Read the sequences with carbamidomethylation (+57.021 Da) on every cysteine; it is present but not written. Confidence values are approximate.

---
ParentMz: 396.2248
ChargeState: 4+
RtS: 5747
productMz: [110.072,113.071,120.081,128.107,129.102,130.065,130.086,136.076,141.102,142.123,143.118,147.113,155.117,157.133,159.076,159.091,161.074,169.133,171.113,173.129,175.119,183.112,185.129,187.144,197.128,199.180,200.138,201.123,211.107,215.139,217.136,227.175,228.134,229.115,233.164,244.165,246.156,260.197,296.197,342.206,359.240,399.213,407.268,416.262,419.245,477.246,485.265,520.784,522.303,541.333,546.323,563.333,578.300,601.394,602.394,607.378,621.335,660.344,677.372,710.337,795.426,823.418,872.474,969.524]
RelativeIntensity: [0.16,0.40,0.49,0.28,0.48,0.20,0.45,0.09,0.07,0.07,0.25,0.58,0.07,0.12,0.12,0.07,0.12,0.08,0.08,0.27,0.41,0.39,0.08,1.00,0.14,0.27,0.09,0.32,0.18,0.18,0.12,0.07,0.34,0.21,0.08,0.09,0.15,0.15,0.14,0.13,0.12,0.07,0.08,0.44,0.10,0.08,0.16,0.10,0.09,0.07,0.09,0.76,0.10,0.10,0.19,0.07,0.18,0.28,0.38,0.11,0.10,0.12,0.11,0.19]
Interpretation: VTIIDAPGHRDFIK (high)
Molecular formula: C72H116N20O20 | Precursor error: +1.7 ppm | Matched intensity: 33% | Bonds covered: 8 of 13 | Observed mass: 1580.870 Da | Residues the ladder does not order: V1-T2, G8-D11
Marked peaks: 147.11 = y(1)+; 260.20 = y(2)+; 407.27 = y(3)+; 872.47 = y(7)+; 969.52 = y(8)+; 485.27 = y(8)++; 520.78 = y(9)++; 578.30 = y(10)++; 201.12 = b(2)+; 129.10 = y(1)-H2O+; 130.09 = y(1)-NH3+; 183.11 = b(2)-H2O+; 296.20 = b(3)-H2O+; 173.13 = a(2)+; 710.34 = int(PGHRDF); 110.07 = imm. H; 120.08 = imm. F

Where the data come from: The sample was taken from Homo sapiens. Sample details: material: cell line; strain: OVSAHO. Fragmented using HCD.